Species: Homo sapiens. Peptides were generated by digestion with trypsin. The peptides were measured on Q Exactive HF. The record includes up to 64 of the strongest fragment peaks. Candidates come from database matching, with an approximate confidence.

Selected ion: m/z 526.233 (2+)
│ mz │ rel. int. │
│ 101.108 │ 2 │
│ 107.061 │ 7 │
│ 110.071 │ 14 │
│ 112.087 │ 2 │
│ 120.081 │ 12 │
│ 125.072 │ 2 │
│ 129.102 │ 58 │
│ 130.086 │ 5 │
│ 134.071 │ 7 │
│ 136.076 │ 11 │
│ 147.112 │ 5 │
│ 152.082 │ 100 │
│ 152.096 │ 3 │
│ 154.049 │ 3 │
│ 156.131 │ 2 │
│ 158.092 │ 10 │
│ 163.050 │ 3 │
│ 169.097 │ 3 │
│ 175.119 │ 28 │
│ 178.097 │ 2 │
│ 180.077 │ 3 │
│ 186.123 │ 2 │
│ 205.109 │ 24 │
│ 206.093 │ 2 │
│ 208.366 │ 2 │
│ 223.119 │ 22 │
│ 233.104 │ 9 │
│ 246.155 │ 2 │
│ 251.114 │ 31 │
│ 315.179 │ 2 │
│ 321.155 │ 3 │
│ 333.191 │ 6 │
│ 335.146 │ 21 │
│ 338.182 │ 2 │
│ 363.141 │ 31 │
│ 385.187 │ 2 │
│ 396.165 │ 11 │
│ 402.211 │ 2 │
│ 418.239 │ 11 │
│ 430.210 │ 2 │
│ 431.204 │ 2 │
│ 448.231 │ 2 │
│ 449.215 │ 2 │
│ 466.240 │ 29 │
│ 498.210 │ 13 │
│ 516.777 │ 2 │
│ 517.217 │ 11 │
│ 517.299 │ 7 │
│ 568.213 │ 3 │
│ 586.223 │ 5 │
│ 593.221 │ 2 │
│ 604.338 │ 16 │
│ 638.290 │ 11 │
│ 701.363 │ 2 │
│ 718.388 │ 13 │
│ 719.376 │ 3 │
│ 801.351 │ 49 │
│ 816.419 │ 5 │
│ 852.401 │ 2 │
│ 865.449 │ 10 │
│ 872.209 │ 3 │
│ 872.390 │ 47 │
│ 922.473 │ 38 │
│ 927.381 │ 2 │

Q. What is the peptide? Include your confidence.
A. [Acetyl]-HAYGDQYR
Match confidence: 85%
Other candidates: anything else (15%)

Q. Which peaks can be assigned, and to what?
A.
H immonium 110.071
R-17 immonium 112.087
Y immonium 136.076
a1 152.082
y1-17 158.092
y1 175.119
b1 180.077
a2 223.119
b2-18 233.104
b2 251.114
y2-17 321.155
y2 338.182
b3-18 396.165
y3-18 448.231
y3-17 449.215
y3 466.240
b5-18 568.213
b5 586.223
y5 638.290
y6 801.351
y7 872.390

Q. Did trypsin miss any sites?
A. Zero.

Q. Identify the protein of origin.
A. Isocitrate dehydrogenase [NADP] cytoplasmic (IDH1, O75874), residues 133 to 140.